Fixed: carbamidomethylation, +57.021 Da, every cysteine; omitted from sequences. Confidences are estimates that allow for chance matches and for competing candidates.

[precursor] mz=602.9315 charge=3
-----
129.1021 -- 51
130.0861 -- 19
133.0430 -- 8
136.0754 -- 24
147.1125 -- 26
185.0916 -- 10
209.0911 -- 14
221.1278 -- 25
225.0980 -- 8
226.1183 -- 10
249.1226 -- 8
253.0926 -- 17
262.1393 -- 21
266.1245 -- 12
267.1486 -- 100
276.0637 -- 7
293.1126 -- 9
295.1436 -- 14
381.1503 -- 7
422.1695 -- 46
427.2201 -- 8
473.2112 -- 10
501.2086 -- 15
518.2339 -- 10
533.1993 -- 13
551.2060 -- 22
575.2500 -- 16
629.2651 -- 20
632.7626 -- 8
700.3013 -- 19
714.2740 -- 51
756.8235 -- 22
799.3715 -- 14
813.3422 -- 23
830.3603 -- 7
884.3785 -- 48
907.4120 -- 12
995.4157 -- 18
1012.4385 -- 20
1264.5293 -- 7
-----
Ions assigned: 147.1125 y1 +K; 262.1393 y2 +D; 422.1695 y3 +C; 551.2060 y4 +E; 714.2740 y5 +Y; 813.3422 y6 +V; 884.3785 y7 +A; 1012.4385 y8 +Q; 575.2500 y9++ +H; 1264.5293 y10 +D; 632.7626 y10++; 756.8235 y12++ +TF; 830.3603 y13++ +F; 295.1436 b2 +FF; 129.1021 y1-H2O; 130.0861 y1-NH3; 533.1993 y4-H2O; 995.4157 y8-NH3; 267.1486 a2; 221.1278 int FT-CO; 225.0980 int DH-CO; 249.1226 int FT; 253.0926 int DH; 266.1245 int HQ; 276.0637 int CD; 293.1126 int YE; 381.1503 int DHQ; 501.2086 int TFDH; 133.0430 immonium C(cam); 136.0754 immonium Y
Candidates, best first: {"FFTFDHQAVYECDK": "confident, 99%"}
Calculated mass: 1805.7719 Da
Precursor error: +0.4 ppm
Share of listed intensity explained: 84%
Precursor neutral mass: 1805.773 Da

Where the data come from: Proteolytic enzyme: trypsin.